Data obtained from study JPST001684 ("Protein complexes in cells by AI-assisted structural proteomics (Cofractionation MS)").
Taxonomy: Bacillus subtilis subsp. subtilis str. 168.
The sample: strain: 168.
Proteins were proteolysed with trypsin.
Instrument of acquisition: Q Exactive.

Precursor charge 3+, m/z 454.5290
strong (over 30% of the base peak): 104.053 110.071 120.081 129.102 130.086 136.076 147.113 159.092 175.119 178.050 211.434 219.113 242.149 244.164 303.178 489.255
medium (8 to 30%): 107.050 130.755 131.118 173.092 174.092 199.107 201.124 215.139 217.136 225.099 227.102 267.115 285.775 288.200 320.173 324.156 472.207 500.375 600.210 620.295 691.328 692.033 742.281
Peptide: AHEM[Oxidation]DAAMWGAR, high
Formula: C56H84N18O18S2
Calculated monoisotopic mass: 1360.5652 Da
Matched intensity: 26%
Bonds covered: 6 of 11
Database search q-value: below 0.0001
Taxon: Bacillus subtilis
Precursor neutral mass: 1360.565 Da
Residues the ladder does not order: A1-D5, G10-A11
Assigned peaks: 175.119 y1, 303.178 y3, 489.255 y4, 620.295 y5, 691.328 y6, 600.210 b5, 742.281 b7, 104.053 immonium M, 110.071 immonium H, 159.092 immonium W